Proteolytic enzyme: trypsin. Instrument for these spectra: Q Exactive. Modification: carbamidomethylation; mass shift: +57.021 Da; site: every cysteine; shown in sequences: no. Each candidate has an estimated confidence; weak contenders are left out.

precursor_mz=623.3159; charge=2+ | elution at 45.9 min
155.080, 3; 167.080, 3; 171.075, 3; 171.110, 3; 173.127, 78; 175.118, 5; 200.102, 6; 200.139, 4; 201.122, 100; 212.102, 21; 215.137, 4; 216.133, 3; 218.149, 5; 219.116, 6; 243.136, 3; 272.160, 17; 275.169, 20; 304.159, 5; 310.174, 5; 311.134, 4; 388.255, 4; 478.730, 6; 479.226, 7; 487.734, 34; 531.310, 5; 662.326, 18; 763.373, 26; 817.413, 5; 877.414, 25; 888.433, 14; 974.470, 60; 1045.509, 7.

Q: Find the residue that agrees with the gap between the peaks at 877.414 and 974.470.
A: Observed 97.056, residue mass 97.053, matched to proline (P).

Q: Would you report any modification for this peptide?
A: No, there is none to report.

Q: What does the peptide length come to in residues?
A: Residue count: 12.

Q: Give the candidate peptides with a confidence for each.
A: SLAPNTCNIGAK
Est. probability: 99%

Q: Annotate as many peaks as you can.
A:
  218.149 y2
  275.169 y3
  388.255 y4
  662.326 y6
  763.373 y7
  877.414 y8
  974.470 y9
  487.734 y9^2+
  1045.509 y10
  201.122 b2
  272.160 b3
  200.139 y2-18
  478.730 y9-18^2+
  479.226 y9-17^2+
  173.127 a2
  212.102 int PN

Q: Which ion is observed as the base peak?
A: m/z 201.122 is identified as b2, representing the first 2 residues (SL), charge 1+.